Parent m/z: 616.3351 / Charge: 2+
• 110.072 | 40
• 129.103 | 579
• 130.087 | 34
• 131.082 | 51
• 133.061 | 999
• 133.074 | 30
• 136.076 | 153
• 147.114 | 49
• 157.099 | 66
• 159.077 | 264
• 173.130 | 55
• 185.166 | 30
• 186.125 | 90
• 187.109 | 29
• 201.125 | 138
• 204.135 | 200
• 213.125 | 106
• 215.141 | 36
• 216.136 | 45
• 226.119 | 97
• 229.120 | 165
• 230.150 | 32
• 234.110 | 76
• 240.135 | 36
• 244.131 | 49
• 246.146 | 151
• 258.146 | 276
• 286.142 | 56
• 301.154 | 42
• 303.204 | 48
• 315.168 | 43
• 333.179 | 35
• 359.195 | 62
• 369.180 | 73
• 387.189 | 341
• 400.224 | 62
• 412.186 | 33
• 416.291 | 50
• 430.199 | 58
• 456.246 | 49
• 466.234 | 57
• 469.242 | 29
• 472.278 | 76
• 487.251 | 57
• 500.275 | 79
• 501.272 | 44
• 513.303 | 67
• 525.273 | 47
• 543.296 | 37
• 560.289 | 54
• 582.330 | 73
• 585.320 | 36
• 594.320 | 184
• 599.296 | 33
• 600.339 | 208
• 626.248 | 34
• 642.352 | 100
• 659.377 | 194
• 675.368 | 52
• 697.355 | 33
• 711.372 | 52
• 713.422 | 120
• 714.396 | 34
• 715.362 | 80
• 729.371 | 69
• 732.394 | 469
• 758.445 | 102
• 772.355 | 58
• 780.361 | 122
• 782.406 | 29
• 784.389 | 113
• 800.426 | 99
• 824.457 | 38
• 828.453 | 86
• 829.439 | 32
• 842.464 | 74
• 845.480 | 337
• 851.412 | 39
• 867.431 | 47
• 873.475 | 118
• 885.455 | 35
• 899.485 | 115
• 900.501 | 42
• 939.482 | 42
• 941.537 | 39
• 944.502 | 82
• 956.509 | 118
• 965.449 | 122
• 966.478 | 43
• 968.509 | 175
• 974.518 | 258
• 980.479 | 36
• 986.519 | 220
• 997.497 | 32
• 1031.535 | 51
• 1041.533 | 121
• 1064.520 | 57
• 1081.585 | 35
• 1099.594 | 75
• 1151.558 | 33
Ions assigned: 133.061 is y1; 246.146 is y2; 333.179 is y3; 675.368 is y6; 732.394 is y7; 845.480 is y8; 974.518 is y9; 159.077 is b2; 258.146 is b3; 387.189 is b4; 500.275 is b5; 800.426 is b8; 899.485 is b9; 986.519 is b10; 1099.594 is b11; 229.120 is y2-NH3; 315.168 is y3-H2O; 715.362 is y7-NH3; 828.453 is y8-NH3; 956.509 is y9-H2O; 240.135 is b3-H2O; 369.180 is b4-H2O; 782.406 is b8-H2O; 968.509 is b10-H2O; 1081.585 is b11-H2O; 131.082 is a2; 230.150 is a3; 359.195 is a4; 472.278 is a5; 129.103 is int GV-CO; 157.099 is int GV; 173.130 is int SL-CO; 186.125 is int GK; 187.109 is int VS; 201.125 is int SL; 216.136 is int KD-CO; 244.131 is int KD; 286.142 is int GVE; 301.154 is int GKD; 400.224 is int GKDV
Best hit: TGVEIGKDVSLN (0.99)
Modifications: none | Chemical formula: C52H90N14O20 | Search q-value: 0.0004 | From protein: NADPH-dependent glutamate synthase beta chain (SAMN02745219_00284, A0A1M6B2G6) | Position in protein: 166-177 | Neutral mass: 1230.656 Da | Cleavage: one end was not made by the enzyme | Residues whose order the peaks leave open: T1-G2, K7-D8

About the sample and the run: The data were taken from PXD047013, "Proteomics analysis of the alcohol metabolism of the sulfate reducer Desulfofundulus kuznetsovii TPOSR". The sample is from Desulfofundulus sp. TPOSR. Sample conditions: strain: TPOSR (DSM 110707); genome: GCF_011393055.1; material: cells; time: mid-exponential phase. The digest was prepared with trypsin. The spectra come from Orbitrap Exploris 480, and fragmentation was by HCD.